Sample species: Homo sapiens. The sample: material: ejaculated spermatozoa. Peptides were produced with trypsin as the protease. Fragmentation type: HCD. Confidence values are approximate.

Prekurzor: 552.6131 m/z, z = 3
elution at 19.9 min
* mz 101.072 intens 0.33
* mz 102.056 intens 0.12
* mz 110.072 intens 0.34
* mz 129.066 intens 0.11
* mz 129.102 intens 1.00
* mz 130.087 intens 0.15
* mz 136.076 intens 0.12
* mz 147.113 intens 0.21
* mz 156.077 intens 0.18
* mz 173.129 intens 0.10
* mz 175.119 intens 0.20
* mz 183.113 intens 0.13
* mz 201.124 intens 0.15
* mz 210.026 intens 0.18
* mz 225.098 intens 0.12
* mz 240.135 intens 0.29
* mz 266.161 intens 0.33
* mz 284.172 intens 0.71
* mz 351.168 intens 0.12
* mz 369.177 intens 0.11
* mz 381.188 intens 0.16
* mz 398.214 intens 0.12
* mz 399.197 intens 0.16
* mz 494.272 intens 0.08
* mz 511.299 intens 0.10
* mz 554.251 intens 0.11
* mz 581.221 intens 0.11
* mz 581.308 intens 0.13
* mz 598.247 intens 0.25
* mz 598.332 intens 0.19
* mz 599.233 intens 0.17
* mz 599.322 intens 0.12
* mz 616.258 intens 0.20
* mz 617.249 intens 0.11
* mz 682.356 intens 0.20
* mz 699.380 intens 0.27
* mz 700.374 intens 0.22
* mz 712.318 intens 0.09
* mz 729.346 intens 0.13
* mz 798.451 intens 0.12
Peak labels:
147.113: y1
284.172: y2
398.214: y3
511.299: y4
598.332: y5
699.380: y6
798.451: y7
616.258: b5
729.346: b6
129.102: y1-H2O
130.087: y1-NH3
266.161: y2-H2O
381.188: y3-NH3
494.272: y4-NH3
581.308: y5-NH3
682.356: y6-NH3
240.135: b2-H2O
369.177: b3-H2O
598.247: b5-H2O
599.233: b5-NH3
712.318: b6-NH3
102.056: a1
173.129: internal VT-CO
183.113: internal VT-H2O
201.124: internal VT
110.072: immonium H
Putative peptide: EKENDLQ[+0.9840]VTSLNHK - fair, 80% / EKEN[+0.9840]DLQVTSLNHK - speculative, 15%
Source protein: Dynein axonemal heavy chain 8 (DNAH8, Q96JB1); Measured neutral mass: 1654.817 Da